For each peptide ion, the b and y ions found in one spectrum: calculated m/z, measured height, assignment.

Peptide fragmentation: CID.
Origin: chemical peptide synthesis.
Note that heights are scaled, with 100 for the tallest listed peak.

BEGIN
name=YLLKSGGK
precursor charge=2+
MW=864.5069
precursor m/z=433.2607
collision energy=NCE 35
# Ion m/z;Abundance;ion
147.113;7;y1
204.134;2;y2
261.156;8;y3
277.155;42;b2
295.187;5;y6++
303.186;3;b5++
348.188;18;y4
351.729;18;y7++
360.208;5;b7++
390.239;14;b3
476.283;43;y5
518.334;4;b4
589.367;100;y6
605.366;10;b5
662.387;4;b6
702.451;12;y7
719.409;15;b7
END

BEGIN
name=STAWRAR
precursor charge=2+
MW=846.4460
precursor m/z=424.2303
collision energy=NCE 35
# Ion m/z;Abundance;ion
175.119;59;y1
189.087;28;b2
246.156;38;y2
260.124;4;b3
294.672;19;y4++
330.190;53;y5++
337.174;2;b6++
380.714;33;y6++
402.257;100;y3
446.203;5;b4
588.336;24;y4
602.305;40;b5
659.374;26;y5
673.342;61;b6
760.421;1;y6
END

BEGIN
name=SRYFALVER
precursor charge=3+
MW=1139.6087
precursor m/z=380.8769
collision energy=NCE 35
# Ion m/z;Abundance;ion
152.584;1;y2++
175.119;3;y1
202.119;17;y3++
244.140;1;b2
258.661;41;y4++
277.640;1;b4++
294.179;5;y5++
304.162;40;y2
313.158;36;b5++
367.713;1;y6++
369.700;99;b6++
403.230;100;y3
407.204;1;b3
419.235;48;b7++
449.245;1;y7++
483.756;3;b8++
516.314;39;y4
527.296;1;y8++
554.272;6;b4
587.351;4;y5
625.309;36;b5
738.393;14;b6
837.462;1;b7
END

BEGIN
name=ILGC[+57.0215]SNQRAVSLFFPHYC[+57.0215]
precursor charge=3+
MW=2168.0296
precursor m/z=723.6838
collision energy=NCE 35
# Ion m/z;Abundance;ion
227.175;4;b2
240.089;1;y3++
284.197;3;b3
342.112;3;y2
362.150;1;y5++
444.228;4;b4
465.235;3;b8++
479.171;12;y3
492.226;4;y7++
500.753;9;b9++
531.260;2;b5
550.287;13;b10++
576.224;15;y4
585.276;10;y9++
593.803;18;b11++
620.795;4;y10++
645.302;5;b6
650.346;22;b12++
762.874;2;y12++
773.361;1;b7
797.414;7;b14++
819.896;4;y13++
863.412;12;y14++
870.360;24;y6
914.470;6;b16++
929.462;4;b8
943.427;5;y15++
971.938;100;y16++
983.444;8;y7
1000.499;4;b9
1028.480;8;y17++
1070.476;20;y8
1099.568;2;b10
1169.545;4;y9
1186.600;4;b11
1240.582;1;y10
1299.684;1;b12
1446.752;1;b13
1593.821;1;b14
END